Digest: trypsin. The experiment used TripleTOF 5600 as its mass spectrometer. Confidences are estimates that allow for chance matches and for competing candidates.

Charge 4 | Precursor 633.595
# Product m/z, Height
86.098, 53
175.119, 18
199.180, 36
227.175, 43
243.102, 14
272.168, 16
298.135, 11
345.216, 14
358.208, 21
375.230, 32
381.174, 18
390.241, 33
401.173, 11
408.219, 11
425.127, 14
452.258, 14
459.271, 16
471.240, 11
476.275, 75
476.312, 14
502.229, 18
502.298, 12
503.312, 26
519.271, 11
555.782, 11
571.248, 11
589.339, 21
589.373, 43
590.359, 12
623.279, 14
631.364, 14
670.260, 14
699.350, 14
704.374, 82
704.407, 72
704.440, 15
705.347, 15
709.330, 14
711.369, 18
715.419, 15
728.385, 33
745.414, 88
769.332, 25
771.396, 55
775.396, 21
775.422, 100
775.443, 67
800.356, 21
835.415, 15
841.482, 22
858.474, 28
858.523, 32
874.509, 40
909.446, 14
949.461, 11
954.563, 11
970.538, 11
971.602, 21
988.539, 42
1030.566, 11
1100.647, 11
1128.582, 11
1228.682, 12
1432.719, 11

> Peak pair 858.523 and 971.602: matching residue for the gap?
The gap is 113.079, which matches leucine or isoleucine (L/I), residue mass 113.084.

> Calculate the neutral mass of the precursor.
Computed: 2530.351 Da. Method: (m/z − 1.00728) × 4.

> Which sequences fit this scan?
IIYLNQLLQEDSLNVADLTSLR
Match confidence: confident

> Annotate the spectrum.
imm L/I at 86.098, y(1) at 175.119, a(2) at 199.180, b(2) at 227.175, y(3)-NH3 at 358.208, y(3) at 375.230, b(3) at 390.241, y(4) at 476.275, y(5) at 589.373, y(6) at 704.407, b(6)-NH3 at 728.385, b(6) at 745.414, y(7) at 775.422, b(7)-NH3 at 841.482, b(7) at 858.523, y(8) at 874.509, b(8)-NH3 at 954.563, y(9)-H2O at 970.538, b(8) at 971.602, y(9) at 988.539, b(10) at 1228.682, y(13) at 1432.719

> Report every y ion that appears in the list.
y1, y3, y4, y5, y6, y7, y8, y9 and y13.

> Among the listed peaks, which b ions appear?
b2, b3, b6, b7, b8 and b10.